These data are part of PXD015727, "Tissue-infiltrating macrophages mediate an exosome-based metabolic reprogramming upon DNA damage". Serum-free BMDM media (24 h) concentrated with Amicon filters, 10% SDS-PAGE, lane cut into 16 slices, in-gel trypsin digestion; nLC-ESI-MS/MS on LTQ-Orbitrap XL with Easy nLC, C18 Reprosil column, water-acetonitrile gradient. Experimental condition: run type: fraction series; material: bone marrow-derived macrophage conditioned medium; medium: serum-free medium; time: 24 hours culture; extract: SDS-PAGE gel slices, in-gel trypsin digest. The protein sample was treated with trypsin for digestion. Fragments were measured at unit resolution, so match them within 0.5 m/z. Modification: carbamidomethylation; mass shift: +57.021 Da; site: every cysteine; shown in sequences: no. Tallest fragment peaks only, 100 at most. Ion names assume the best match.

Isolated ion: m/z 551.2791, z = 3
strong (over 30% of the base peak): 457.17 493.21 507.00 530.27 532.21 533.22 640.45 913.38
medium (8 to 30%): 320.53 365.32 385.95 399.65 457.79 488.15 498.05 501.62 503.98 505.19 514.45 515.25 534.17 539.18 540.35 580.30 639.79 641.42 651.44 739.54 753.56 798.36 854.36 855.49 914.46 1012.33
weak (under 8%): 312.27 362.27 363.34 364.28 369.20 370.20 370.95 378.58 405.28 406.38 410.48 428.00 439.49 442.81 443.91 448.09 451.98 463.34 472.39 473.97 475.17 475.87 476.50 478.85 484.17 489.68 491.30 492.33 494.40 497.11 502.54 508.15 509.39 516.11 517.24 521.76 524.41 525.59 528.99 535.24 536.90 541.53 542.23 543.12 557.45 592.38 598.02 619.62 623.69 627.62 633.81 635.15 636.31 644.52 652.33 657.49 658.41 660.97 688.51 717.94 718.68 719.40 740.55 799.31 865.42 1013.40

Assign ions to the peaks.
y3 (365.32), y4 (493.21), y5 (640.45), y6 (739.54), y7 (854.36), y8^2 (501.62), b3 (405.28), b5 (651.44), b6 (798.36), b6^2 (399.65), b7 (913.38), b7^2 (457.17), b8 (1012.33), b8^2 (507.00), b9^2 (580.30), b12^2 (753.56), y4 M+1 (494.40), y5 M+1 (641.42), b5 M+1 (652.33), y6 M+1 (740.55), y7 M+1 (855.49), b7 M+1 (914.46), b8 M+1 (1013.40)

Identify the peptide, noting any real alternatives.
M[+15.9949]EKFVFDVFQFAK
Posterior probability: 99%